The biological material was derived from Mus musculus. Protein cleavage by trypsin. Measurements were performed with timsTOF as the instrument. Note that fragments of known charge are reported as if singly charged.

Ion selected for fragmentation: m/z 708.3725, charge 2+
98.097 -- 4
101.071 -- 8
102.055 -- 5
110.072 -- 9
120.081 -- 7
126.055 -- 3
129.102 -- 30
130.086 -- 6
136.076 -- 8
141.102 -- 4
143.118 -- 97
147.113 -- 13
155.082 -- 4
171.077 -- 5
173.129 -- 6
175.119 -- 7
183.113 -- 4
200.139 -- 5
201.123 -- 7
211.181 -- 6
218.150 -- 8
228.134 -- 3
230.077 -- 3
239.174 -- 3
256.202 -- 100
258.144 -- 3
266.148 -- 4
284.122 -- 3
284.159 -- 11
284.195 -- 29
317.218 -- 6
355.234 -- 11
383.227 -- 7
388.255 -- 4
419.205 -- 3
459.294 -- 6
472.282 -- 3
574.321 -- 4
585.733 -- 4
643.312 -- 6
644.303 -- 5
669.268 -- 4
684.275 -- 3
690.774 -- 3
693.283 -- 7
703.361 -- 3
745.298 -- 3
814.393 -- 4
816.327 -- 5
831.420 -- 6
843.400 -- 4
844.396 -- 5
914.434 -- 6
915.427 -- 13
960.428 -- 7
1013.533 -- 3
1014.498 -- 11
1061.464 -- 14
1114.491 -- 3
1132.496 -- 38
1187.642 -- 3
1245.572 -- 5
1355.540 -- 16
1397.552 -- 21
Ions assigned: 101.071 Q immonium, 102.055 E immonium, 129.102 y1-H2O, 130.086 y1-NH3, 143.118 a1, 147.113 y1, 200.139 y2-H2O, 201.123 y2-NH3, 218.150 y2, 256.202 a2, 284.195 b2, 317.218 y3, 355.234 b3, 388.255 y4, 459.294 y5, 574.321 y6, 703.361 y7, 814.393 y8-NH3, 831.420 y8
Sequence: [Carbamidomethyl]-LLATEQEDAAVAK, 75%
Observed mass: 1414.730 Da